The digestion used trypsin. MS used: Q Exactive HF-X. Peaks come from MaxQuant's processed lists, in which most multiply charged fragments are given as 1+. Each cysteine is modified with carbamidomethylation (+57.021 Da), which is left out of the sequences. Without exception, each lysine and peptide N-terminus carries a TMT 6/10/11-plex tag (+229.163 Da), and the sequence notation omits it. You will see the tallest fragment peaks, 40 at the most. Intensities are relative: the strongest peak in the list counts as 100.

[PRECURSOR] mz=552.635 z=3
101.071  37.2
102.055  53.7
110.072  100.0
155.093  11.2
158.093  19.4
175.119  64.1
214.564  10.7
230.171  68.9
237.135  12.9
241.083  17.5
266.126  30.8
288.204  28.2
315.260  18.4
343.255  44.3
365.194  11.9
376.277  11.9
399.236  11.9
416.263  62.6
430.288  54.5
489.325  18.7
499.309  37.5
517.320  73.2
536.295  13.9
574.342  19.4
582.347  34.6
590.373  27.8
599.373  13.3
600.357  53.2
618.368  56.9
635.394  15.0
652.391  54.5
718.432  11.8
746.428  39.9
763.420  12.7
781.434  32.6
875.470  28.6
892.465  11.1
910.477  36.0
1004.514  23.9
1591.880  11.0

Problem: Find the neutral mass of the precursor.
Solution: Result 1654.883 Da; calc: (m/z − 1.00728) × 3.

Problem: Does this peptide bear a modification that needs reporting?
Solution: No modifications to list.

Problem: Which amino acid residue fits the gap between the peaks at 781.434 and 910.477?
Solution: Gap 129.043: glutamate (E), residue mass 129.043.

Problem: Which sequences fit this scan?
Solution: LSSTQEEVHQLR, 99%

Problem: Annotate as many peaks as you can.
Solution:
y1 175.119
y2 288.204
y3 416.263
y5 652.391
y6 781.434
y7 910.477
b1 343.255
b2 430.288
b3 517.320
b4 618.368
b5 746.428
b6 875.470
b7 1004.514
y1-NH3 158.093
y3-NH3 399.236
y4-NH3 536.295
y6-H2O 763.420
y7-H2O 892.465
b3-H2O 499.309
b4-H2O 600.357
a1 315.260
a3 489.325
a4 590.373
a5 718.432
VH internal 237.135
HQ internal 266.126
VHQ internal 365.194
immonium Q 101.071
immonium E 102.055
immonium H 110.072
whole tag 230.171

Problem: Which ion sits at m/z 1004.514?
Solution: m/z 1004.514 = b7; the first 7 residues (LSSTQEE), charge 1+.